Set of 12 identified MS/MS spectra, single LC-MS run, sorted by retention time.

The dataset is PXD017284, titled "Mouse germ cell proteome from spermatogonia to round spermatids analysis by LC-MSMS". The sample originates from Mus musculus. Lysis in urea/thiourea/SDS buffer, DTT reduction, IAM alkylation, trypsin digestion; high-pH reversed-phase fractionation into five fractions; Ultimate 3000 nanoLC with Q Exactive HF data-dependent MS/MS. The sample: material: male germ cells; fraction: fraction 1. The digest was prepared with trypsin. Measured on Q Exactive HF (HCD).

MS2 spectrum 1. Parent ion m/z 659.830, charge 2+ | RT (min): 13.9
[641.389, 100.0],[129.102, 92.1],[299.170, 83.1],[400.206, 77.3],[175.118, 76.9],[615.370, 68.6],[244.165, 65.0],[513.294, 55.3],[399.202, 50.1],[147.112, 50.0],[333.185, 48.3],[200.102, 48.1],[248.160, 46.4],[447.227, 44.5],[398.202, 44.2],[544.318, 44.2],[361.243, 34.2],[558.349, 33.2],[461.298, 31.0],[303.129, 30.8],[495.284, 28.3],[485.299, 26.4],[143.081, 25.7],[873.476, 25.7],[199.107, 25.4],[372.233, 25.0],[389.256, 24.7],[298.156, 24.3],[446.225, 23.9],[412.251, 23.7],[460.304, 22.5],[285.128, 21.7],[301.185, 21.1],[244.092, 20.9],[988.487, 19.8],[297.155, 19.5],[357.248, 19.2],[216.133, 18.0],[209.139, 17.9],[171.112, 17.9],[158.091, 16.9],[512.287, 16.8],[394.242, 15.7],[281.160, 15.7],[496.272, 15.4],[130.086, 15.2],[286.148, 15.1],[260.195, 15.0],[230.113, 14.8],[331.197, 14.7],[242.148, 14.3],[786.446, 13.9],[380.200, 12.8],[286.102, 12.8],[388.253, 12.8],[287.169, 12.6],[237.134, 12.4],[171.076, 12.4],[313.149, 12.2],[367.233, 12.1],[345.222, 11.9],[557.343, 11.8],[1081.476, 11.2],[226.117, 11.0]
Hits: {"AASTDSKPIDASR": "strong"}
PTMs: none | Molecular formula: C53H91N17O22 | Share of listed intensity explained: 12% | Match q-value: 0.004 | Species: Mus musculus | Specificity: one end was not made by the enzyme
Fragment annotation: {"b2": 143.08, "y1-NH3": 158.09, "y1": 175.12, "b3": 230.11, "b4-H2O": 313.15, "y3": 333.19, "y7": 786.45, "y8": 873.48}

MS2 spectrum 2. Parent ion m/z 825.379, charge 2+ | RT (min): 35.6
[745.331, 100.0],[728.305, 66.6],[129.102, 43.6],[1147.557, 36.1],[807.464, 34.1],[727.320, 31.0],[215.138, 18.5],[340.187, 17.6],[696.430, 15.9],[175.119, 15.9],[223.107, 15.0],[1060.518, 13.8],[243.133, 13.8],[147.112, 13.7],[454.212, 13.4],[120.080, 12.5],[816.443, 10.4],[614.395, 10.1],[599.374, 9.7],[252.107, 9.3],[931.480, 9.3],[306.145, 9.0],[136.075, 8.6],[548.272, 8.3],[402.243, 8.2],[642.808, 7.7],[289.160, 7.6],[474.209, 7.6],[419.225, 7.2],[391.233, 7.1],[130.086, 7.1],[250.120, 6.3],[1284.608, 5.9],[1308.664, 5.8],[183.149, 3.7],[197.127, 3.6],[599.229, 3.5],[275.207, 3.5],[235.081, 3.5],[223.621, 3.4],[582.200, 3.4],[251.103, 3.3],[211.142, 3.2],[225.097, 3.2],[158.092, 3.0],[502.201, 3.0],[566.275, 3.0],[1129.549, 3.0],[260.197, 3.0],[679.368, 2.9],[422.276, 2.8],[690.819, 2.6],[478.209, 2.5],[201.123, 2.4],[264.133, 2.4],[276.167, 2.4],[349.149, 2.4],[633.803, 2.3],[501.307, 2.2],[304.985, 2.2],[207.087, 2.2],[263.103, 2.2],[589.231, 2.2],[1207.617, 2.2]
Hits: {"SYNHSEDSDLVLGGR at M+1": "very strong"}
PTMs: none | Molecular formula: C68H105N21O27 | Share of listed intensity explained: 26% | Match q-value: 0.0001 | Species: Mus musculus
Fragment annotation: {"imm. Y": 136.08, "y1-NH3": 158.09, "y1": 175.12, "a2": 223.11, "b2": 251.10, "y3": 289.16, "y4": 402.24, "a4": 474.21, "y5": 501.31, "b4": 502.20, "b5": 589.23, "y6": 614.40, "y12-H2O²⁺": 633.80, "y12²⁺": 642.81, "y13-H2O²⁺": 690.82, "y8": 816.44, "y9": 931.48, "y10": 1060.52, "y11-H2O": 1129.55, "y11": 1147.56, "y12": 1284.61}

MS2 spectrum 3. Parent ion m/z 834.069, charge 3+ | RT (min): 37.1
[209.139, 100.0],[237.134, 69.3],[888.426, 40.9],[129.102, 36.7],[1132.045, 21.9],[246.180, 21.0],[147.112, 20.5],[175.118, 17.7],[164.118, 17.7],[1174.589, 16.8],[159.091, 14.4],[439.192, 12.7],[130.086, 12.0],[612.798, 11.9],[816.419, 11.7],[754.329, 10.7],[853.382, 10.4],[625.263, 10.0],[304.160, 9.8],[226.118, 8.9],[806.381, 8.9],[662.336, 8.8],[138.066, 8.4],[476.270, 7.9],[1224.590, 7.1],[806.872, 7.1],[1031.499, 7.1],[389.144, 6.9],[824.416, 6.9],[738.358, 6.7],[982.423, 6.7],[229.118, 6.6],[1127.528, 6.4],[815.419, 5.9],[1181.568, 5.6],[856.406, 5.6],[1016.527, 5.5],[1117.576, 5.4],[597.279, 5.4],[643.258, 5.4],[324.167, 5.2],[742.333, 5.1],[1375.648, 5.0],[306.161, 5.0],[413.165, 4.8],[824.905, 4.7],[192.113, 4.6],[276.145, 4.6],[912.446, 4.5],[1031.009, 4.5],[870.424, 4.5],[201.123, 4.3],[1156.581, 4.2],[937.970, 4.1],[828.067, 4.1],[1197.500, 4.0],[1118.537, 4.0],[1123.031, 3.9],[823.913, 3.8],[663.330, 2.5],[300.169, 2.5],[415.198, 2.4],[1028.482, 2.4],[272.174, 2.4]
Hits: {"HVSDWLDETNKGTKPEGETEVK at M+1": "very strong"}
PTMs: none | Molecular formula: C107H167N29O40 | Share of listed intensity explained: 76% | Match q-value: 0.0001 | Species: Mus musculus
Fragment annotation: {"y1-H2O": 129.10, "y1-NH3": 130.09, "y1": 147.11, "imm. W": 159.09, "int(LD-CO)": 201.12, "a2": 209.14, "int(LD)": 229.12, "b2": 237.13, "y2": 246.18, "int(WL-CO)": 272.17, "int(WL)": 300.17, "b3": 324.17, "int(SDW)": 389.14, "int(PEGE)": 413.17, "int(DWL)": 415.20, "b4": 439.19, "y4": 476.27, "a5": 597.28, "b5": 625.26, "int(PEGETE)": 643.26, "y6": 662.34, "b6": 738.36, "b13²⁺": 742.33, "b14²⁺": 806.38, "y15²⁺": 823.91, "y15²⁺ isotope": 824.42, "precursor-NH3³⁺": 828.07, "b7": 853.38, "y8-H2O": 870.42, "y8": 888.43, "y17²⁺": 937.97, "b8": 982.42, "y9": 1016.53, "y18²⁺": 1031.01, "y10": 1117.58, "y20-H2O²⁺": 1123.03, "b20²⁺": 1127.53, "y20²⁺": 1132.05, "y11-H2O": 1156.58, "y11": 1174.59, "y21²⁺": 1181.57, "b10": 1197.50}

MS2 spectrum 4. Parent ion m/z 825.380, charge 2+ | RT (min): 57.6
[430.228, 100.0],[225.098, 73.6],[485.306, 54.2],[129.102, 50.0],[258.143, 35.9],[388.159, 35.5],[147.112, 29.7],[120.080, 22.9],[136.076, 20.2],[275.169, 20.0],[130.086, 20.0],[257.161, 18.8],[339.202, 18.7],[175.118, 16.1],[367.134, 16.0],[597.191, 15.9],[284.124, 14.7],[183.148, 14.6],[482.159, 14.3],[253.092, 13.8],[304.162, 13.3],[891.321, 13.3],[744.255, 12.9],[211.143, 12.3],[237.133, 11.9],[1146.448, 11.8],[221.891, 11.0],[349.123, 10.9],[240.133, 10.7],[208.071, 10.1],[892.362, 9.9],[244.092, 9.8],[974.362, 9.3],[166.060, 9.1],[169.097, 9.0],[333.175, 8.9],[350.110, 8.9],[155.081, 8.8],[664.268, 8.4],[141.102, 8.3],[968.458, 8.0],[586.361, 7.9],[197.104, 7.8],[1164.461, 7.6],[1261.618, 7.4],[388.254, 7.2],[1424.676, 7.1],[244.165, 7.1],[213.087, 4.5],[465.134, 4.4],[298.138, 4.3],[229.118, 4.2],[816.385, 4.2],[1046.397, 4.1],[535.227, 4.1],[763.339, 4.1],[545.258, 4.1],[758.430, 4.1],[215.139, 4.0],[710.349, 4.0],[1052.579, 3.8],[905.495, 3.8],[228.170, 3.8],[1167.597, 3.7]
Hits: {"DNHDDFFTATPLQK at M+1": "very strong"}
PTMs: none | Molecular formula: C73H105N19O25 | Share of listed intensity explained: 47% | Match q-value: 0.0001 | Species: Mus musculus
Fragment annotation: {"imm. F": 120.08, "y1-H2O": 129.10, "y1-NH3": 130.09, "y1": 147.11, "y2-H2O": 257.16, "y2-NH3": 258.14, "y2": 275.17, "int(PLQ)": 339.20, "b3-H2O": 349.12, "b3-NH3": 350.11, "b3": 367.13, "y3": 388.25, "b4-NH3": 465.13, "b4": 482.16, "y4": 485.31, "y5": 586.36, "b5": 597.19, "y12²⁺": 710.35, "b6": 744.26, "y7": 758.43, "precursor-NH3²⁺": 816.39, "b7": 891.32, "y8": 905.50, "b8-H2O": 974.36, "b9-NH3": 1046.40, "y9": 1052.58, "b10-H2O": 1146.45, "b10": 1164.46, "y10": 1167.60}

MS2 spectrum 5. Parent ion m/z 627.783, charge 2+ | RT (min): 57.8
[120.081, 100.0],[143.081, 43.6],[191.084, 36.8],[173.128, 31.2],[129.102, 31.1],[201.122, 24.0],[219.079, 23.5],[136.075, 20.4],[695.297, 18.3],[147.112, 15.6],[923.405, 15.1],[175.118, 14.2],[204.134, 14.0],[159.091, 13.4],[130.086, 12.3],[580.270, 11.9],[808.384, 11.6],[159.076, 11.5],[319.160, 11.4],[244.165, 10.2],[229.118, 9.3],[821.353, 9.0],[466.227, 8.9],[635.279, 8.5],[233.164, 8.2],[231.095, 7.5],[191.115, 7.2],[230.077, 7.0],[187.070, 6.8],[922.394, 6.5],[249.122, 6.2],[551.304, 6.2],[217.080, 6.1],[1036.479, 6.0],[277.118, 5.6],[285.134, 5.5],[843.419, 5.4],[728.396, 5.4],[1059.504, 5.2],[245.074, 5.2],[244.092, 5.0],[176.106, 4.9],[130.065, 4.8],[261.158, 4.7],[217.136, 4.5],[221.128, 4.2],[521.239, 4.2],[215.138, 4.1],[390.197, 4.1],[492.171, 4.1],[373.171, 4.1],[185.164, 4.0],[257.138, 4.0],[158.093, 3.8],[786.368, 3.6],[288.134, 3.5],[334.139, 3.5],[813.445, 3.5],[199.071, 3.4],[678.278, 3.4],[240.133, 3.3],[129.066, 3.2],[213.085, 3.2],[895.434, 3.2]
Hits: {"SMIDLN(deam)NFDGK": "strong"}
PTMs: deamidation on N6 | Molecular formula: C53H83N13O20S | Share of listed intensity explained: 51% | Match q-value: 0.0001 | Species: Mus musculus
Fragment annotation: {"imm. F": 120.08, "y1-H2O": 129.10, "y1-NH3": 130.09, "y1": 147.11, "a2": 191.08, "int(ID-CO)": 201.12, "y2": 204.13, "b2": 219.08, "int(ID)": 229.12, "int(N(deam)N)": 230.08, "y3": 319.16, "y4": 466.23, "int(N(deam)NFD)": 492.17, "y5": 580.27, "y6": 695.30, "y7": 808.38, "y8": 923.41}

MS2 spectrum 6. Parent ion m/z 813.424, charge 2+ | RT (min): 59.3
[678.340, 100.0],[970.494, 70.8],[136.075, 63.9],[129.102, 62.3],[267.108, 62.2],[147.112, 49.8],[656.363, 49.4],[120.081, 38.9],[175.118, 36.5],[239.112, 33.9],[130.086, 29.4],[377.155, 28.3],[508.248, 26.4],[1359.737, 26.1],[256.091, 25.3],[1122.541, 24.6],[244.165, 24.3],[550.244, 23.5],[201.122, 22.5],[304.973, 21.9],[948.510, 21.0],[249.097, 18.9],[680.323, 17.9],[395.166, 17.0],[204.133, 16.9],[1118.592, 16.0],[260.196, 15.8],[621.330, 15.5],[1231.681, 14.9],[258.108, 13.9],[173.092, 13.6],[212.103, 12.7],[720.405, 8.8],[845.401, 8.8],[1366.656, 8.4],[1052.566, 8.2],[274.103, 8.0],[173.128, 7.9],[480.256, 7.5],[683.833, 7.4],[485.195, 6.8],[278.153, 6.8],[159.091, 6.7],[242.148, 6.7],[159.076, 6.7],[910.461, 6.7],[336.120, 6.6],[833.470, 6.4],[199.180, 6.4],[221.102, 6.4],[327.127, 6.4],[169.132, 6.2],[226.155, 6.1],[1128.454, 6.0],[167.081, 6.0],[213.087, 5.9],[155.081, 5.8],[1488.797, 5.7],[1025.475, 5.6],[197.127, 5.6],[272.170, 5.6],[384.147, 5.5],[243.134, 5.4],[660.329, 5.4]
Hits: {"HEQILVLDPPSDLK and a sodium ion in place of a proton (+21.982 Da), position not fixed by the fragments": "strong"}
Species: Mus musculus
Fragment annotation: {"y1-H2O": 129.10, "y1-NH3": 130.09, "y1": 147.11, "a2": 239.11, "int(QI)": 242.15, "b2-H2O": 249.10, "int(EQ)": 258.11, "y2": 260.20, "b2": 267.11, "b3-H2O": 377.16, "b3": 395.17, "a4": 480.26, "b4": 508.25, "b5": 621.33, "y6": 656.36, "b12²⁺": 683.83, "b6": 720.41, "b8": 970.49, "y10": 1118.59, "y11": 1231.68, "y12": 1359.74, "b12": 1366.66, "y13": 1488.80}

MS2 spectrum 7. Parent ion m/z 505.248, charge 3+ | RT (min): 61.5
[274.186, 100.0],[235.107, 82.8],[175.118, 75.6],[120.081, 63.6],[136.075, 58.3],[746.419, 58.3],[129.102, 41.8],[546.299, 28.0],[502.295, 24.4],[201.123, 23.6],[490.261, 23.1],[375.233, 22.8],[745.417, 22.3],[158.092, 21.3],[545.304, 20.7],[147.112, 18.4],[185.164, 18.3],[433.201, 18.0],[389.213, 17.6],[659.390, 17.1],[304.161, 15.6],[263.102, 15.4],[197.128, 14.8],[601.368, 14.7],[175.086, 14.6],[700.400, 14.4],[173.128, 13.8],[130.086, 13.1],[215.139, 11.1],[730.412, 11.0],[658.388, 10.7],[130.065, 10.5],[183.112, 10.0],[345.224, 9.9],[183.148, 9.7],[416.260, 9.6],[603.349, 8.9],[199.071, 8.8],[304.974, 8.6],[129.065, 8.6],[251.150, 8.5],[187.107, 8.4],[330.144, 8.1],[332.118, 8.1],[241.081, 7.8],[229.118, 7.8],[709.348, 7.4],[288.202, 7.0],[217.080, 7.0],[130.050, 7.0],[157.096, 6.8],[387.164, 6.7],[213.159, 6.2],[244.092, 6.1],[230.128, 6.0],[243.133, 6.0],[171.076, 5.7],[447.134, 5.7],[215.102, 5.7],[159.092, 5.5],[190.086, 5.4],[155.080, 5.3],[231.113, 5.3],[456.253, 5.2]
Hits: {"QFAGYSEEVLDVR at M+1": "very strong"}
PTMs: none | Molecular formula: C67H101N17O23 | Share of listed intensity explained: 35% | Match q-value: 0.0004 | Species: Mus musculus
Fragment annotation: {"imm. F": 120.08, "imm. Y": 136.08, "y1-NH3": 158.09, "y1": 175.12, "y2": 274.19, "b3-NH3": 330.14, "b4-NH3": 387.16, "y3": 389.21, "y4": 502.30, "y5": 601.37, "y6": 730.41}

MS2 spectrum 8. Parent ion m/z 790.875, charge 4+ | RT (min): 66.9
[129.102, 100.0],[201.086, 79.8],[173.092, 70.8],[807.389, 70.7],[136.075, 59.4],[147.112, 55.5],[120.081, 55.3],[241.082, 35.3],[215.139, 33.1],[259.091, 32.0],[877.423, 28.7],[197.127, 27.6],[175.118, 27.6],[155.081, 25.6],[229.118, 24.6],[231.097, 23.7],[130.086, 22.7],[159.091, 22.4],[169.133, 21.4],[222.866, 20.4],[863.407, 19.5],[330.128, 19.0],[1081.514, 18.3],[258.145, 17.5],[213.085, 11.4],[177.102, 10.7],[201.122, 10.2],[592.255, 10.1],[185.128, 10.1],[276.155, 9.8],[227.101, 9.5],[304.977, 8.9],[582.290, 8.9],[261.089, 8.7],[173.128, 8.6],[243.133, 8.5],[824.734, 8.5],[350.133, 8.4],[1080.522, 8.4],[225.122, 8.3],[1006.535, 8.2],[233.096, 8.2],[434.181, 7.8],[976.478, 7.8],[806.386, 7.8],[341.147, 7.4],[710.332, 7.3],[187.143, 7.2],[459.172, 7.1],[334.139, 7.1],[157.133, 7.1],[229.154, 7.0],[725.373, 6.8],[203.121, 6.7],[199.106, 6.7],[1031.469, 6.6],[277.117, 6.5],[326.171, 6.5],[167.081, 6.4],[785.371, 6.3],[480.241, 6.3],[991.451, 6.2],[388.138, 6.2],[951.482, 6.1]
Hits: {"AEEELDPVTLHNQALMNMDAKPTEGFEK at M+3": "strong"}
PTMs: none | Molecular formula: C135H213N35O48S2 | Share of listed intensity explained: 44% | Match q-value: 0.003
Fragment annotation: {"imm. F": 120.08, "y1-H2O": 129.10, "y1-NH3": 130.09, "y1": 147.11, "a2": 173.09, "b2": 201.09, "y2-H2O": 258.15, "y2": 276.16, "int(LDP)": 326.17, "b3": 330.13, "int(EGF)": 334.14, "b4": 459.17, "y4": 480.24, "y5-NH3": 592.26, "y6": 710.33, "y7": 807.39}

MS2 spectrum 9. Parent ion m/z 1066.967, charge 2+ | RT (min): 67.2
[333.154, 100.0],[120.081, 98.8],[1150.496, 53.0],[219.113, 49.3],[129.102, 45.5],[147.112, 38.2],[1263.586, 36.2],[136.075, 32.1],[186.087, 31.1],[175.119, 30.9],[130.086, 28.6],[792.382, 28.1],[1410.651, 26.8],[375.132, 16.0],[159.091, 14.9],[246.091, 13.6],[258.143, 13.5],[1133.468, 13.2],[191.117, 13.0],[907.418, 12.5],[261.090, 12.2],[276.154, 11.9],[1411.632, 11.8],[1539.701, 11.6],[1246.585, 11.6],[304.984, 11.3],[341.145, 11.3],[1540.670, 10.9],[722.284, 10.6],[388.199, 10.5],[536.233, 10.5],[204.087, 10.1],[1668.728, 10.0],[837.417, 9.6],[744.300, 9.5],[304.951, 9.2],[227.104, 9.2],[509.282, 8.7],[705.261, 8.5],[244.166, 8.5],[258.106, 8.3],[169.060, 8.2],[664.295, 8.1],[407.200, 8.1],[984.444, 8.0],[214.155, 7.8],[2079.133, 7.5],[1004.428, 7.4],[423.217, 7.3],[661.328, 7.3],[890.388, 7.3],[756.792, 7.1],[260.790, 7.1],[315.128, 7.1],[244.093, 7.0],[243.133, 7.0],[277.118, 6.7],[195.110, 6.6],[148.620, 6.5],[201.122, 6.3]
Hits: {"FANMEEFINEDKQEMEK at M+1": "very strong"}
PTMs: none | Molecular formula: C91H138N22O33S2 | Share of listed intensity explained: 70% | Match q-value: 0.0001 | Species: Mus musculus
Fragment annotation: {"imm. F": 120.08, "y1-H2O": 129.10, "y1-NH3": 130.09, "y1": 147.11, "int(AN)": 186.09, "a2": 191.12, "b2": 219.11, "int(NE)": 244.09, "int(NM)": 246.09, "int(QE)": 258.11, "y2-H2O": 258.14, "int(ME)": 261.09, "y2": 276.15, "int(EF)": 277.12, "b3": 333.15, "int(NME)": 375.13, "y3": 407.20, "y4": 536.23, "y5": 664.30, "b6-NH3": 705.26, "b6": 722.28, "y6": 792.38, "y7-NH3": 890.39, "y7": 907.42, "y9-NH3": 1133.47, "y9": 1150.50, "y10": 1263.59, "y11": 1410.65, "y12": 1539.70, "y13": 1668.73}

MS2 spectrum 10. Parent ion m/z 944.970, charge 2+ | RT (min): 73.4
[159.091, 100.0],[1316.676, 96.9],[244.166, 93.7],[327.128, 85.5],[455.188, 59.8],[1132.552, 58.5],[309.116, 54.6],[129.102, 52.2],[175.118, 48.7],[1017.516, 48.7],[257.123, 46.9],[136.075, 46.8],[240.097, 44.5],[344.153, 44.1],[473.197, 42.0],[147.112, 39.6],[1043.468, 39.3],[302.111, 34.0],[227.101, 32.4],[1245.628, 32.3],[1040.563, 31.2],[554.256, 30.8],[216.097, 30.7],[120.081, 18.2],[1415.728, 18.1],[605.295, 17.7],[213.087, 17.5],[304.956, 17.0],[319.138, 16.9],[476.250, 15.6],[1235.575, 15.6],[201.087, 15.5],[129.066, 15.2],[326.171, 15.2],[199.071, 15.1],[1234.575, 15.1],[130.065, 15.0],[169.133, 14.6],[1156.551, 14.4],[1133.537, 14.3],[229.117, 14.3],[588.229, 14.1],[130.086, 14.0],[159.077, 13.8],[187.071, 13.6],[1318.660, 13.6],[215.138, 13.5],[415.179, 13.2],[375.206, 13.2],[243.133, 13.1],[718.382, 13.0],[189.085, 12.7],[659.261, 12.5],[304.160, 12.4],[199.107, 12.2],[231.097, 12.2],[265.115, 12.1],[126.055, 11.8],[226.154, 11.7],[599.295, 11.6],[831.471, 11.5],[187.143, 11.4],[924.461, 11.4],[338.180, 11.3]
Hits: {"ESQQVALDGELLETMPK at M+1": "very strong"}
PTMs: none | Molecular formula: C80H134N20O30S | Share of listed intensity explained: 57% | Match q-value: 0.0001 | Species: Mus musculus
Fragment annotation: {"y1-H2O": 129.10, "y1-NH3": 130.09, "y1": 147.11, "int(GE-CO)": 159.08, "int(GE)": 187.07, "a2": 189.09, "b2-H2O": 199.07, "int(ET-H2O)": 213.09, "int(EL-CO)": 215.14, "int(SQ)": 216.10, "y2-H2O": 226.15, "int(LD)": 229.12, "int(ET)": 231.10, "int(EL)": 243.13, "y2": 244.17, "int(QQ)": 257.12, "b3-H2O": 327.13, "int(SQQ)": 344.15, "y3": 375.21, "int(LDGE)": 415.18, "b4-H2O": 455.19, "b4": 473.20, "y4": 476.25, "b5-H2O": 554.26, "y5": 605.30, "y6": 718.38, "y7": 831.47, "y9": 1017.52, "y10": 1132.55, "y11": 1245.63, "y12": 1316.68, "y13": 1415.73}

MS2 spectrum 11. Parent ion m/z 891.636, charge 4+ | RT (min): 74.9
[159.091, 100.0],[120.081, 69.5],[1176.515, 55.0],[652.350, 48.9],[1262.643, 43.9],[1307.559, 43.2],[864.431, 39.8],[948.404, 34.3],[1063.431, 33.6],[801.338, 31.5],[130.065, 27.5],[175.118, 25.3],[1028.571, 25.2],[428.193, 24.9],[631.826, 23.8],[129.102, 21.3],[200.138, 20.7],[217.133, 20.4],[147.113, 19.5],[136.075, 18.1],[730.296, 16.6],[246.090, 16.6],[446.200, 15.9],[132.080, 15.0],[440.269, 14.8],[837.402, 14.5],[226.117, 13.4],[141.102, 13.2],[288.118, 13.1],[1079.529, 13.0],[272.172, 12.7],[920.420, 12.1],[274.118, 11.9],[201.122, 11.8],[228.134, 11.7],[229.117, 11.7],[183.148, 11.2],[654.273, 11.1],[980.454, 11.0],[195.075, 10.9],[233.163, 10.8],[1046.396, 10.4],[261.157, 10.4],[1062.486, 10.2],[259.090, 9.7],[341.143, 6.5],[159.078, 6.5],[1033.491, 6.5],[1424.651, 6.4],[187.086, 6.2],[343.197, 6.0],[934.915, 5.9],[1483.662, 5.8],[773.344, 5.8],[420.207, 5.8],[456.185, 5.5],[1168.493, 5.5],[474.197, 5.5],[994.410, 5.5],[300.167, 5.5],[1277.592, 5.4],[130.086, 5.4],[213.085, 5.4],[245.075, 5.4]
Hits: {"ARDEEEAFLDWSDEDDGGFDPSTLPDPDKHR at M+2": "strong"}
PTMs: none | Molecular formula: C152H217N41O59 | Share of listed intensity explained: 55% | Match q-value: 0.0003 | Species: Mus musculus
Fragment annotation: {"imm. F": 120.08, "imm. W": 159.09, "y1": 175.12, "int(LD-CO)": 201.12, "int(DP)": 213.09, "int(LD)": 229.12, "int(FL-CO)": 233.16, "int(DE)": 245.08, "int(EE)": 259.09, "int(FL)": 261.16, "int(WS)": 274.12, "y3": 440.27, "y11²⁺": 631.83, "y5": 652.35, "b6": 730.30, "a7": 773.34, "b7": 801.34, "y7": 864.43, "y17²⁺": 934.92, "b8": 948.40, "b10": 1176.52, "y11": 1262.64, "y23²⁺": 1307.56}

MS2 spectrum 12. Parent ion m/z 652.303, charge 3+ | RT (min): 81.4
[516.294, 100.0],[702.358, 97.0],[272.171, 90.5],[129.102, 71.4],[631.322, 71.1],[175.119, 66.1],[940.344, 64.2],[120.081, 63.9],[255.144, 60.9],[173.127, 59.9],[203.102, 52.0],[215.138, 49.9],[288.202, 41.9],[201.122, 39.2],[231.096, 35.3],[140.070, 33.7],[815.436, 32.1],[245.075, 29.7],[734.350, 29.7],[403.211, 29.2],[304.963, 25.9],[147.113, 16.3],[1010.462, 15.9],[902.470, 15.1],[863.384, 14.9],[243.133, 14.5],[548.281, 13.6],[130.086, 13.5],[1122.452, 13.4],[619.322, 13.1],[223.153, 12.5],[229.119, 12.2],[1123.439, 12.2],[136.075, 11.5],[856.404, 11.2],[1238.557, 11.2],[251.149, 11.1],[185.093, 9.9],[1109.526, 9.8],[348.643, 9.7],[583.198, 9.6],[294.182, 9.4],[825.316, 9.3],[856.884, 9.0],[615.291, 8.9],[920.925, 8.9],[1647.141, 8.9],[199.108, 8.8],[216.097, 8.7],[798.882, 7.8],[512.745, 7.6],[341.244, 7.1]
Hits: {"IEDSINEDLSLADLMPR, carrying an aluminium ion in place of three protons (+23.958 Da) at an undetermined site": "strong"}
Fragment annotation: {"int(SI-CO)": 173.13, "y1": 175.12, "int(SI)": 201.12, "a2": 215.14, "int(DL)": 229.12, "b2": 243.13, "int(ED)": 245.08, "y2-NH3": 255.14, "y2": 272.17, "y3": 403.21, "y4": 516.29, "y5": 631.32, "y6": 702.36, "y7": 815.44, "b7": 825.32, "y15²⁺": 856.88, "y8": 902.47, "b8": 940.34, "b10-H2O": 1122.45, "b10-NH3": 1123.44}